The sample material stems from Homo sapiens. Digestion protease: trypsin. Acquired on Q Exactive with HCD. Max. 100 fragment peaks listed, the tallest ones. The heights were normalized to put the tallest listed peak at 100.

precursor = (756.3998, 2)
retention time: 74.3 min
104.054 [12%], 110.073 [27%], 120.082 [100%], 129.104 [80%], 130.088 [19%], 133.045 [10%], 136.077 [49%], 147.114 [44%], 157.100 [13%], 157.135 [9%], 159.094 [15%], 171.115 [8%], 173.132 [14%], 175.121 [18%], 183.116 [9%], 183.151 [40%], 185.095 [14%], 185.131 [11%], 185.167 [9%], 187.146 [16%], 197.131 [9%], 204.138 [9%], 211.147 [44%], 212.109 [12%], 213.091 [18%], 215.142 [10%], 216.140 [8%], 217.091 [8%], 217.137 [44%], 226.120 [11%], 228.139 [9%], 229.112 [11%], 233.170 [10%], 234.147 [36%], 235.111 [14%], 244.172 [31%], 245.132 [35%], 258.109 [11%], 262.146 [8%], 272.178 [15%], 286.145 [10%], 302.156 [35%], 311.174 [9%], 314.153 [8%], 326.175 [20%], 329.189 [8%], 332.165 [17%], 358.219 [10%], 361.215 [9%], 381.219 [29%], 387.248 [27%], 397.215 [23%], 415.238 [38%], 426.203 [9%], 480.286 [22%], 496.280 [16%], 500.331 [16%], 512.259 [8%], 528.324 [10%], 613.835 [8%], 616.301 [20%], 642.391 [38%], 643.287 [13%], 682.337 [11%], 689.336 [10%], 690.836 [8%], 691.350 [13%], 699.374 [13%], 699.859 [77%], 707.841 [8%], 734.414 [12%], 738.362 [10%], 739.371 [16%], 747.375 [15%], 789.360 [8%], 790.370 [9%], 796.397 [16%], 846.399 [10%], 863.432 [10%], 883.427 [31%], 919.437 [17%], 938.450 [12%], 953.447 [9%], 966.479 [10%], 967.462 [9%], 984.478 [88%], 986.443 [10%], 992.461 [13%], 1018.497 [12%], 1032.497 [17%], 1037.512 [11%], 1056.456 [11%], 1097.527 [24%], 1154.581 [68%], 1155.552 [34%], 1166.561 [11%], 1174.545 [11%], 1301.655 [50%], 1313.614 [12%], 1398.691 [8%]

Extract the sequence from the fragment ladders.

Precursor record: m/z 756.3998 | charge 2+ | neutral mass 1510.785 Da.

From a start of water plus a proton (19.018), the y ions read from the C-terminal end:
y1 147.114: +128.096 = K
y2 234.147: +87.033 = S
y3 381.219: +147.072 = F
y4 480.286: +99.067 = V
y6 682.337: +202.051 = possibly D + S (order not shown)
y7 796.397: +114.060 = N
y8 883.427: +87.030 = S
y9 984.478: +101.051 = T
y11 1154.581: +170.103 = possibly A + V, or G + L/I (order not shown)
y12 1301.655: +147.074 = F
y13 1398.691: +97.036 = P
Delta mass, final y ion to intact peptide (MH+): 113.10 = L/I

In the b series, reading runs from the N-terminus and begins at a proton (1.007):
b2 211.147: +210.140 = possibly L/I + P (order not shown)
b3 358.219: +147.072 = F
b4 415.238: +57.019 = G
b5 528.324: +113.086 = L/I
b 1032.497: +504.173 = unidentified residues

These steps get as far as LPFGLTSN{202.051}VFSK, leaving the gaps open. I and L are not distinguished.

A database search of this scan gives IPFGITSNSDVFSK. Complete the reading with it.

SD weighs 202.059, for the gap of 202.051.
Total: 1510.767 Da calculated, 1510.785 Da from the precursor.

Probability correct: 0.99
Ion assignments:
120.082 F immonium
984.478 y(9)
129.104 y(1)-H2O
699.859 y(13)^2+
1154.581 y(11)
1301.655 y(12)
211.147 b(2)
217.137 internal PF-CO
147.114 y(1)
183.151 a(2)
415.238 b(4)
234.147 y(2)
302.156 internal PFG
245.132 internal PF
883.427 y(8)
381.219 y(3)
480.286 y(4)
130.088 y(1)-NH3
1032.497 b(10)
500.331 a(5)
187.146 internal IT-CO
796.397 y(7)
235.111 internal FS
691.350 y(13)-NH3^2+
682.337 y(6)
358.219 b(3)
528.324 b(5)
215.142 internal IT
966.479 y(9)-H2O
967.462 y(9)-NH3
197.131 internal IT-H2O
1398.691 y(13)
171.115 internal GI
690.836 y(13)-H2O^2+
216.140 y(2)-H2O